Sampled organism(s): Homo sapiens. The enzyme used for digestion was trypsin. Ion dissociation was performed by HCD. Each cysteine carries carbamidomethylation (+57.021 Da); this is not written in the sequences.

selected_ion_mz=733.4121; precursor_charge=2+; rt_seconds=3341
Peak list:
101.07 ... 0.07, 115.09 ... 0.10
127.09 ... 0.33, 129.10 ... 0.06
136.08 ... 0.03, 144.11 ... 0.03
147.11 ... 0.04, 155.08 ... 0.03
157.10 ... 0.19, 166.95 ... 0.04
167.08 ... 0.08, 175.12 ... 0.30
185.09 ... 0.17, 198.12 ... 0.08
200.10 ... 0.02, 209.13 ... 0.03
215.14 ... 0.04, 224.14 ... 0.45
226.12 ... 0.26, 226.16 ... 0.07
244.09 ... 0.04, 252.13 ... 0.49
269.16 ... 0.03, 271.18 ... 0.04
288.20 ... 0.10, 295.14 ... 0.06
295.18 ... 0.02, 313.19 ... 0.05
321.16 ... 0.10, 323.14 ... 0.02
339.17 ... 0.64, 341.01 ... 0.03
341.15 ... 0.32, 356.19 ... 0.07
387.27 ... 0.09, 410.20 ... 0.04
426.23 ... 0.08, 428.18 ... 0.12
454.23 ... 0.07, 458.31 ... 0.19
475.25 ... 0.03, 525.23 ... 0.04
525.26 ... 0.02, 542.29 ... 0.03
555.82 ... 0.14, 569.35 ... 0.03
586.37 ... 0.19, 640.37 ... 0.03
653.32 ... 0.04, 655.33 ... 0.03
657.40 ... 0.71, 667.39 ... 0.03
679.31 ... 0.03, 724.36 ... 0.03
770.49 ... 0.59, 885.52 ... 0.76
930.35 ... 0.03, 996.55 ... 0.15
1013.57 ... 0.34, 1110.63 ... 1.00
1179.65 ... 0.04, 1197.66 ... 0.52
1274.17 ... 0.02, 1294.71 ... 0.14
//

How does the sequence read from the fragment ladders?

Precursor m/z = 733.4121, charge = 2+, neutral mass = 1464.810 Da.

y ladder (C-terminus first), start = water + proton (19.018):
y1 175.12: +156.10 = R
y2 288.20: +113.08 = L/I
y3 387.27: +99.07 = V
y4 458.31: +71.04 = A
y5 586.37: +128.06 = Q
y6 657.40: +71.03 = A
y7 770.49: +113.09 = L/I
y8 885.52: +115.03 = D
y9 1013.57: +128.05 = Q
y10 1110.63: +97.06 = P
y11 1197.66: +87.03 = S
y12 1294.71: +97.05 = P
Going from the last y ion to the whole peptide (MH+): 171.11 = K with the terminal +43.01

In the b series, reading runs from the N-terminus and begins at a proton (1.007):
b? 269.16: +268.15 = a gap that this step does not resolve
b? 356.19: +87.03 = S

The spectrum is assigned to [+43.0058]-KPSPQDIAQAVLR, calculated mass 1464.805 Da. Note that the steps do not separate L from I.

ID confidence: 0.99
Fragment assignments:
y1: 175.12
y2: 288.20
y3: 387.27
y4: 458.31
y5: 586.37
y6: 657.40
y7: 770.49
y8: 885.52
y9: 1013.57
y10: 1110.63
y10^2: 555.82
y11: 1197.66
y12: 1294.71
b2: 269.16
b3: 356.19
y2-NH3: 271.18
y5-NH3: 569.35
y6-NH3: 640.37
y9-NH3: 996.55
y11-H2O: 1179.65
b2-NH3: 252.13
b3-NH3: 339.17
b6-NH3: 679.31
a1: 144.11
int PS-CO: 157.10
int PS-H2O: 167.08
int PS: 185.09
int PQ-CO: 198.12
int AQ: 200.10
int PQ: 226.12
int QD: 244.09
int IAQ: 313.19
int PQD: 341.15
int PSPQ: 410.20
int SPQD: 428.18
int PQDI: 454.23
int PSPQD: 525.23
int PQDIAQ: 653.32
immonium Q: 101.07